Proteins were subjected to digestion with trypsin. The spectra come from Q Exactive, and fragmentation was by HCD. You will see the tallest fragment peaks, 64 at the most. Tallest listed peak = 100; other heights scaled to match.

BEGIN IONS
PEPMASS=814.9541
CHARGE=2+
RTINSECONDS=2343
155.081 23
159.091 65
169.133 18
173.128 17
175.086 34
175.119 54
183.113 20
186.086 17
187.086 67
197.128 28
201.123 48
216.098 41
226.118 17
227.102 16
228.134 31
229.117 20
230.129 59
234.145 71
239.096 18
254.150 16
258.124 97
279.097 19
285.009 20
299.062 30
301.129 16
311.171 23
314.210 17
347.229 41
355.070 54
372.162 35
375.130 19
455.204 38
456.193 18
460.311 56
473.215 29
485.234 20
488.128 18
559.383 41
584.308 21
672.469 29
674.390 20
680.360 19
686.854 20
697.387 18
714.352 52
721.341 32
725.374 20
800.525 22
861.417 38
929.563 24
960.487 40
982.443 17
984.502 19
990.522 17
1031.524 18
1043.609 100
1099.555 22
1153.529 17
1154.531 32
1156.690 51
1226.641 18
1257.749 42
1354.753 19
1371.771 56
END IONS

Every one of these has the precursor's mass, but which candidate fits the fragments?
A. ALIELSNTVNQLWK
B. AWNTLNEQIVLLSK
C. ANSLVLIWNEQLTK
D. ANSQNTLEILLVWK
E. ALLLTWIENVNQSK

It is B, AWNTLNEQIVLLSK.

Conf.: 0.99
Interpreted peaks: 1043.609 y9, 258.124 b2, 234.145 y2, 159.091 imm(W), 230.129 a2, 460.311 y4, 1371.771 y12, 1156.690 y10, 201.123 internal LS, 1257.749 y11, 559.383 y5, 347.229 y3, 216.098 internal NT, 455.204 b4-18, 372.162 b3, 228.134 internal LN, 672.469 y6, 473.215 b4, 929.563 y8, 800.525 y7, 485.234 internal LNEQ, 183.113 internal LS-18, 1354.753 y12-17, 456.193 b4-17, 314.210 internal LLS, 173.128 internal LS-28, 301.129 internal WN